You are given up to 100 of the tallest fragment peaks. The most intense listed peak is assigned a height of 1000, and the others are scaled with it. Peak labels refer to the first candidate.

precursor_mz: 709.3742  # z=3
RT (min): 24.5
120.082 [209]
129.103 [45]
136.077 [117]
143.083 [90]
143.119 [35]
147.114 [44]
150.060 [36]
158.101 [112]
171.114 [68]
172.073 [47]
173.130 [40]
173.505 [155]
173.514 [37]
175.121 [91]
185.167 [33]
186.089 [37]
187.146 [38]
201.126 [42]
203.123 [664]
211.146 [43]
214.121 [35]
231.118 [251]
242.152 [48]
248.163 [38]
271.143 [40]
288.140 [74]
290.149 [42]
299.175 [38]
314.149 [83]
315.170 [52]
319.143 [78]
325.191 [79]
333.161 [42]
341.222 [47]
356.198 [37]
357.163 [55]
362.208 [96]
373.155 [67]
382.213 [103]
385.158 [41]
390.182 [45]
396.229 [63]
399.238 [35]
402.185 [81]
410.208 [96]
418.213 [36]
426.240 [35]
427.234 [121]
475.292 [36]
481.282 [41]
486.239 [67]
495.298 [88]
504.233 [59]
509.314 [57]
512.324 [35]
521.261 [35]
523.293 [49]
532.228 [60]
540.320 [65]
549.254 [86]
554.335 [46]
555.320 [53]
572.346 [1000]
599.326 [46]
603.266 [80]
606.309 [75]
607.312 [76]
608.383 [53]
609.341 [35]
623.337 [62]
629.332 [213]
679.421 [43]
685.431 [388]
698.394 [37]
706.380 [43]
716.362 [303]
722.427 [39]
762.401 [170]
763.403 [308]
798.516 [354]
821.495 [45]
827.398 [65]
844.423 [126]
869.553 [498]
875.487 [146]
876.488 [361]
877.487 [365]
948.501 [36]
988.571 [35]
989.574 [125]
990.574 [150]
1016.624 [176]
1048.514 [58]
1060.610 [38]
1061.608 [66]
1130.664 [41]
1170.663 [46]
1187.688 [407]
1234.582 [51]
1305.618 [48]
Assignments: y1 +R at 175.121, y2 +D at 290.149, y5 +PLE at 629.332, y5^2 at 315.170, y6 +S at 716.362, y7 +Q at 844.423, y9 +GF at 1048.514, y11 +GE at 1234.582, y12 +A at 1305.618, b2 +AA at 143.083, b3 +A at 214.121, b6 +PGI at 481.282, b7 +Q at 609.341, b8 +L at 722.427, b9 +V at 821.495, y7-NH3 at 827.398, Imm-F at 120.082
Ranking:
1) AAAPGIQLVAGEGFQSPLEDR - 99%
Modifications: none
Chemical formula: C93H148N26O31
Calculated monoisotopic mass: 2125.0804 Da
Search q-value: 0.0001
Protein: Glucose-signaling factor 2 (GSF2, Q04697)
Residues: 286-306
Species: Saccharomyces cerevisiae
Order not fixed by the main ion series: P4-I6, G11-E12, G13-F14, P17-E19

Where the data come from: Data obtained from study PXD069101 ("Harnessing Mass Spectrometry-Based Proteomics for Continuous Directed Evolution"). This sample is of Saccharomyces cerevisiae origin. Sample details: method: nano C18 LC, Orbitrap Fusion DDA, label-free. Protein cleavage by trypsin. The method of fragmentation was HCD.